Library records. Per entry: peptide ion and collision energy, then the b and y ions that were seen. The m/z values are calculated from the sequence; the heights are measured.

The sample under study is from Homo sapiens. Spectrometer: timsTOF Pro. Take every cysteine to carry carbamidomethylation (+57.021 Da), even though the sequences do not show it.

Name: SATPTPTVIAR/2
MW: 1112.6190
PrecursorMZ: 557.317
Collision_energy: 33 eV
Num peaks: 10
260.124 100 b3
359.240 49 y3
458.309 47 y4
559.356 68 y5
656.325 37 b7
656.409 53 y6
757.457 22 y7
854.509 49 y8
939.515 8 b10
955.557 76 y9

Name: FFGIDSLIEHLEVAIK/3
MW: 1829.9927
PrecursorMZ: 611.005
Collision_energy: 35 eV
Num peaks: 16
295.144 71 b2
352.166 63 b3
430.302 54 y4
469.769 82 y8^2
559.345 71 y5
580.293 76 b10^2
582.853 85 y10^2
672.429 40 y6
683.882 75 y12^2
768.935 63 y14^2
809.488 39 y7
842.469 100 y15^2
938.531 46 y8
1051.615 67 y9
1251.731 20 y11
1366.758 47 y12

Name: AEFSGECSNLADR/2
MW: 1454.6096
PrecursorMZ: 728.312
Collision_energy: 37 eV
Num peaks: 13
348.155 54 b3
361.183 100 y3
435.187 79 b4
474.267 40 y4
588.310 62 y5
621.251 38 b6
675.342 94 y6
835.373 75 y7
964.415 19 y8
1021.437 64 y9
1095.441 33 b10
1108.469 87 y10
1255.537 43 y11

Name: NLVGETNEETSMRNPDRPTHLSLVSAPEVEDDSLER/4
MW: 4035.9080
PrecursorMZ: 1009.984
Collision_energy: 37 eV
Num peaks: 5
327.203 82 b3
594.773 100 y10^2
734.332 43 y6
863.374 58 y7
1188.538 50 y10

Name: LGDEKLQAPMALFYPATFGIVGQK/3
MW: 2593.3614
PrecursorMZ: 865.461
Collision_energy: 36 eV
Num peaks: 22
332.193 53 y3
431.261 45 y4
476.759 79 b9^2
509.290 64 y10^2
577.797 42 b11^2
590.822 45 y11^2
634.339 52 b12^2
656.361 38 b6
707.874 55 b13^2
748.435 11 y7
784.420 52 b7
789.405 84 b14^2
837.932 39 b15^2
849.483 20 y8
855.457 51 b8
873.450 29 b16^2
920.520 30 y9
1017.573 100 y10
1026.553 5 y19^2
1083.550 26 b10
1180.636 28 y11
1327.704 30 y12

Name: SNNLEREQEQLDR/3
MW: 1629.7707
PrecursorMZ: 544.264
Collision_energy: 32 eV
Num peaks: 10
290.146 33 y2
403.230 82 y3
486.231 42 b8^2
537.270 86 y8^2
601.792 86 y9^2
658.334 100 y10^2
660.331 32 y5
715.355 66 y11^2
788.390 34 y6
917.432 8 y7